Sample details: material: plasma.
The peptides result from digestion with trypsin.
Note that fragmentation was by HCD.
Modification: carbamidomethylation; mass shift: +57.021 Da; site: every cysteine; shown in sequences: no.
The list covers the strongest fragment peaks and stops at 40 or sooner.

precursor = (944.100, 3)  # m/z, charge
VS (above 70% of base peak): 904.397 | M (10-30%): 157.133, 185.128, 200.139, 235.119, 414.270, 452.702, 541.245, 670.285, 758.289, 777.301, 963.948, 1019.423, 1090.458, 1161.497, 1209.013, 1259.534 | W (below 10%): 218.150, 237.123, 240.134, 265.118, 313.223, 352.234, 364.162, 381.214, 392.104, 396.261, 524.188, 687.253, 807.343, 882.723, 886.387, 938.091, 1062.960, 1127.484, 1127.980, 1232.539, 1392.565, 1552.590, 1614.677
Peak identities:
- a2, 157.133
- b2, 185.128
- y2-H2O, 200.139
- y2, 218.150
- int(PH), 235.119
- int(TY-CO), 237.123
- int(TY), 265.118
- b3, 313.223
- int(PHE), 364.162
- y3, 381.214
- int(CCA), 392.104
- b4-H2O, 396.261
- b4, 414.270
- y7(2+), 452.702
- int(PHEC), 524.188
- y4, 541.245
- y5, 670.285
- int(PHECY), 687.253
- int(PHECYA), 758.289
- y6, 807.343
- y22(3+), 882.723
- y7-H2O, 886.387
- y7, 904.397
- precursor-H2O(3+), 938.091
- b17(2+), 963.948
- y8, 1019.423
- y18(2+), 1062.960
- y9, 1090.458
- y19(2+), 1127.484
- y19(2+) iso1, 1127.980
- y10, 1161.497
- y20(2+), 1209.013
- y11, 1232.539
- y21(2+), 1259.534
- y12, 1392.565
- y13, 1552.590
Sequence: LAKTYETTLEKCCAAADPHECYAK [99%]
Mods: only the fixed ones
Chemical formula: C120H188N32O41S3
Bond coverage: 17 of 23
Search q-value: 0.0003
Measured neutral mass: 2829.278 Da
Residues the ladder does not order: L1-A2, T7-K11, A23-K24